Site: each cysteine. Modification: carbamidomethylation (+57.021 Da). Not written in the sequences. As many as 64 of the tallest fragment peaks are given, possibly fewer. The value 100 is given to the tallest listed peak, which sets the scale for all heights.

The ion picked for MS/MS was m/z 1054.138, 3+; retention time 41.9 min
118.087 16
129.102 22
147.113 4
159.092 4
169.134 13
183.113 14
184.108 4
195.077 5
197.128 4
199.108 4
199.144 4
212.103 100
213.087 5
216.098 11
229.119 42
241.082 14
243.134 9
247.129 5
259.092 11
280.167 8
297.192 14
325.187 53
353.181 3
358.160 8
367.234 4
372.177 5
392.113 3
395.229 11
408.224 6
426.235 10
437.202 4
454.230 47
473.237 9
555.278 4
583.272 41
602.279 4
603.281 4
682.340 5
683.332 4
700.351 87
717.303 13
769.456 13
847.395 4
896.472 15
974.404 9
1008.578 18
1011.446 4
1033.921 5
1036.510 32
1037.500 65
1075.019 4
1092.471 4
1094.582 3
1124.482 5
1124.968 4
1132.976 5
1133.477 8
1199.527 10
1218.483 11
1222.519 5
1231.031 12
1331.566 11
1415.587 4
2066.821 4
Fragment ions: no ion series assigned
Likeliest peptide: none found
Neutral mass: 3159.392 Da

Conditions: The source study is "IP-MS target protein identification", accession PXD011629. Recorded for this sample: material: SDS-PAGE gel band of immunoprecipitate; treatment: immunoprecipitation with monoclonal antibody; extract: antibody pull-down, in-gel digest. Peptides were produced with trypsin as the protease. Fragmentation type: HCD.